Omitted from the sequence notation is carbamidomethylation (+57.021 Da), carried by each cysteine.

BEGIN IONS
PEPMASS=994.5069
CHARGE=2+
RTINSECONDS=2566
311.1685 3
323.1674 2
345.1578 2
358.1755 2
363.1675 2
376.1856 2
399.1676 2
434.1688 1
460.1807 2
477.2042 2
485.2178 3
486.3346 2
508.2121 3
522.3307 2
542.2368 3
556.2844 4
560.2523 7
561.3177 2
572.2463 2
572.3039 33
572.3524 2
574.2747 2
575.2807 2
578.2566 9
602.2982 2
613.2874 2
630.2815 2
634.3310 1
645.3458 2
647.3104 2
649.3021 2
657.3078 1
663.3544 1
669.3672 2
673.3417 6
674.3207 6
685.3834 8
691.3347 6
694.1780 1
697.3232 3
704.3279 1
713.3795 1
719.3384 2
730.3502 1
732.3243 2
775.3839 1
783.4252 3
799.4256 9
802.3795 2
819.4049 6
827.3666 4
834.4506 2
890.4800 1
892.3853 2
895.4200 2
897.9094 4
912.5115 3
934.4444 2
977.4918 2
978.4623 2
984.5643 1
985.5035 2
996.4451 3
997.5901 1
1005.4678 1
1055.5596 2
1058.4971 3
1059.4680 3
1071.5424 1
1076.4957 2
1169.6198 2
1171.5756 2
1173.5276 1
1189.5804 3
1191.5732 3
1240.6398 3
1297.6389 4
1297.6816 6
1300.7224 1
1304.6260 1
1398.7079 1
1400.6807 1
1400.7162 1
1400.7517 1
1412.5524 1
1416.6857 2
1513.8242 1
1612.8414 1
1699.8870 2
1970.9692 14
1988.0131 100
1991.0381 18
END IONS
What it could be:
1) AGSFNTLGADAAINLPVNDK (0.99)
Mods: none
Chemical formula: C86H138N24O30
Bonds covered: 13 of 19
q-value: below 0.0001
Taxon: Caulobacter vibrioides
Observed mass: 1986.999 Da
Order not fixed by the main ion series: A1-F4, P16-V17, N18-K20
Fragment assignments:
1988.0131  precursor
572.3039  y5
799.4256  y7
578.2566  b6
685.3834  y6
560.2523  b6-H2O
1297.6816  y13
674.3207  b7-NH3
673.3417  b7-H2O
819.4049  b9
691.3347  b7
912.5115  y8
1240.6398  y12
311.1685  internal PVN
1189.5804  b13
1058.4971  b12-H2O
1059.4680  b12-NH3
477.2042  b5
802.3795  b9-NH3
985.5035  precursor-H2O++
1076.4957  b12
358.1755  y3-H2O
363.1675  b4
376.1856  y3
460.1807  b5-NH3
345.1578  b4-H2O
934.4444  b10
1416.6857  b15
1169.6198  y11
1171.5756  b13-H2O
730.3502  b8-H2O
1005.4678  b11
1398.7079  b15-H2O
1612.8414  b17

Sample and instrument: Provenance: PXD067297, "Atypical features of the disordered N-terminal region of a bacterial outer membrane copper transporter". The sample was sourced from Caulobacter vibrioides NA1000. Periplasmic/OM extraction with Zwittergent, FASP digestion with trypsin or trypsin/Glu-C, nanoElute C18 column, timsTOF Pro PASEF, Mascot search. Sample conditions: strain: NA1000; medium: PYE. The peptides result from digestion with trypsin. Run on timsTOF Pro.